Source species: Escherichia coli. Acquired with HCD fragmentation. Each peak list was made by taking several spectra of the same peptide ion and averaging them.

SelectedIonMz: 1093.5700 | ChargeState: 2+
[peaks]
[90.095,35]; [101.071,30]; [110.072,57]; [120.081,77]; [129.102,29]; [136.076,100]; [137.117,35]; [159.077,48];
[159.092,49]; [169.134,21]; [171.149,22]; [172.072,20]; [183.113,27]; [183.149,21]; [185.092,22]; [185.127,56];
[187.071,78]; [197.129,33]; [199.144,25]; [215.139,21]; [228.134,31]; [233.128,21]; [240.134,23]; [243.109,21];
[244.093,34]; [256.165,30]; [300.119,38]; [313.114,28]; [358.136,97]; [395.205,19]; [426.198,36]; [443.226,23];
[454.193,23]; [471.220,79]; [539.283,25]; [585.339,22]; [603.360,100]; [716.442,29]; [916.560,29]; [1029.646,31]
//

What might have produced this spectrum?
1. DAGNIIIDDDDISLLPLHAR[Label:13C(6)15N(4)]	very strong

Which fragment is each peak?
imm(H) 110.072, a2 159.077, GN internal 172.072, y1 185.127, b2 187.071, NI internal 228.134, AGN internal 243.109, b3 244.093, y2 256.165, b4 358.136, a5 443.226, b5-NH3 454.193, b5 471.220, y5 603.360, y6 716.442, y8 916.560, y9 1029.646

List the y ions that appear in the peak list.
y1, y2, y5, y6, y8 and y9.

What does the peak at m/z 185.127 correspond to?
m/z 185.127, ion y1, the last residue (R), charge 1+.